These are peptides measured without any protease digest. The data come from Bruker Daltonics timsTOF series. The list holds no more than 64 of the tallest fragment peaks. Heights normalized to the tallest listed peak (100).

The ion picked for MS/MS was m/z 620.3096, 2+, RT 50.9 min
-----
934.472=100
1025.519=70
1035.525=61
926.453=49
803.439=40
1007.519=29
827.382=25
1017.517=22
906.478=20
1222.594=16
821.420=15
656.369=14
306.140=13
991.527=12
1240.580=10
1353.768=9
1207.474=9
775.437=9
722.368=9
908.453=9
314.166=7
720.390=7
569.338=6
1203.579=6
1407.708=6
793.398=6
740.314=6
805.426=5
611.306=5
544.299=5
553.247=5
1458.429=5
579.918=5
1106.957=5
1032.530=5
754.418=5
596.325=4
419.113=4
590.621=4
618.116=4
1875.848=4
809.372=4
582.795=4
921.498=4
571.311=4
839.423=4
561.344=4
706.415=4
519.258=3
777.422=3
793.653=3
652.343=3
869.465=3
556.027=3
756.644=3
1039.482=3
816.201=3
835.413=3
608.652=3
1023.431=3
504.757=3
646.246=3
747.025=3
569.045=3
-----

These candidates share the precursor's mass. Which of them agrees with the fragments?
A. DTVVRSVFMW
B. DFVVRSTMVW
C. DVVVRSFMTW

Best fit: C

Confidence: 99%
Peak identities: 306.14 y2, 314.17 b3, 569.34 b5, 611.31 p-H2O++, 656.37 b6, 775.44 a7, 803.44 b7, 809.37 y6-H2O, 827.38 y6, 906.48 a8, 926.45 y7, 934.47 b8, 1007.52 y8-H2O, 1017.52 b9-H2O, 1025.52 y8, 1035.53 b9